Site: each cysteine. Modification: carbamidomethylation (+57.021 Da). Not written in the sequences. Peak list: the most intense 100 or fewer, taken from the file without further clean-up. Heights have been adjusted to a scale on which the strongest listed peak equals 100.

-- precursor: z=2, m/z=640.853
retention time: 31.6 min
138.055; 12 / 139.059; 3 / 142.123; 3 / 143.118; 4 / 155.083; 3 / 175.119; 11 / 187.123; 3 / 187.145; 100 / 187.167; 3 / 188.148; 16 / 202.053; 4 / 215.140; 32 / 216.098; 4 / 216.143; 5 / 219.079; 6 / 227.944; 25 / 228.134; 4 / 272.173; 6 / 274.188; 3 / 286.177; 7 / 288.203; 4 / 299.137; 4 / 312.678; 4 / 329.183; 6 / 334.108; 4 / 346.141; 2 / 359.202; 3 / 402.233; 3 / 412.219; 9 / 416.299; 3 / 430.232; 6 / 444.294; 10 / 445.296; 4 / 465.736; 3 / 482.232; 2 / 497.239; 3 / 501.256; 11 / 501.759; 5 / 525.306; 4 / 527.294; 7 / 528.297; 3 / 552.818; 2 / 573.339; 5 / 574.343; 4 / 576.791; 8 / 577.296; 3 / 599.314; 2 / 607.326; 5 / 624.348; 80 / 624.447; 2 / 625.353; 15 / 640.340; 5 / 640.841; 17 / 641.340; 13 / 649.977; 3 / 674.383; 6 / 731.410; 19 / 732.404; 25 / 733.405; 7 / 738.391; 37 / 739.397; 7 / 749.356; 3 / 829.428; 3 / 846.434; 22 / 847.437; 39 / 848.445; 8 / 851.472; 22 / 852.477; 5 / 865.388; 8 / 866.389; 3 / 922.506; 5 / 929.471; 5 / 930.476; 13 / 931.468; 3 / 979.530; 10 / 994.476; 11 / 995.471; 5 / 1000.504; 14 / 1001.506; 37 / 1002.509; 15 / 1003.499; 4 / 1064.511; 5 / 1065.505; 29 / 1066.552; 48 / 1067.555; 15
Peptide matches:
1. TLSGALNPPASPR	99%
PTMs: none; Neutral mass: 1279.691 Da
Peak labels: {"175.12": "y1 +R", "272.17": "y2 +P", "359.20": "y3 +S", "527.29": "y5 +PA", "624.35": "y6 +P", "312.68": "y6++", "738.39": "y7 +N", "979.53": "y10 +GAL", "1066.55": "y11 +S", "215.14": "b2 +TL", "430.23": "b5 +SGA", "851.47": "b9", "922.51": "b10 +A", "607.33": "y6-NH3", "412.22": "b5-H2O", "525.31": "b6-H2O", "187.15": "a2", "402.23": "a5", "216.10": "internal SGA", "228.13": "internal LN", "329.18": "internal LSGA", "188.15": "a2 iso1", "216.14": "b2 iso1", "528.30": "y5 iso1", "625.35": "y6 iso1", "739.40": "y7 iso1", "852.48": "b9 iso1", "1067.56": "y11 iso1"}

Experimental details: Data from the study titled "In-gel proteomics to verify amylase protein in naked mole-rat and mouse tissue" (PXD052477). Species listed for the study: Mus musculus and Heterocephalus glaber. Recorded for this sample: extract: in-gel tryptic digest. The proteins underwent trypsin digestion. The peptide ions were fragmented by HCD; the mass spectrometer was Orbitrap Exploris 480.